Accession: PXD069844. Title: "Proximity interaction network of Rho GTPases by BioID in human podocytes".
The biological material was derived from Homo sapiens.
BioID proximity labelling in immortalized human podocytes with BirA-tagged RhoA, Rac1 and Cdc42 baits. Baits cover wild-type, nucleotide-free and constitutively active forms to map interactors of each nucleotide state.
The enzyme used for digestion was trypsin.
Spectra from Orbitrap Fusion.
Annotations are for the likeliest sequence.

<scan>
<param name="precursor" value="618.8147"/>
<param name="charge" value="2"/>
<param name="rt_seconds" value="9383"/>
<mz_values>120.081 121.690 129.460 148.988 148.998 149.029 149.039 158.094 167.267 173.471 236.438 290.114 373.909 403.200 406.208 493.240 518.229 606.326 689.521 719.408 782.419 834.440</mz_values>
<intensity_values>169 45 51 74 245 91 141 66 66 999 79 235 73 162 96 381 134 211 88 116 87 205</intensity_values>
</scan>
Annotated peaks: 406.208 (y4), 493.240 (y5), 606.326 (y6), 719.408 (y7), 834.440 (y8), 290.114 (b2), 403.200 (b3), 518.229 (b4), 158.094 (y1-NH3), 120.081 (imm F)
Top hit: (fo)-NFLDLISSSGR
Est. probability: 90%
Share of listed intensity explained: 47% | Source protein: Ras GTPase-activating protein 3 (RASA3, Q14644) | Location: 556-566 | Protein's organism: Homo sapiens | Stretches of unproven order: N1-F2, S8-R11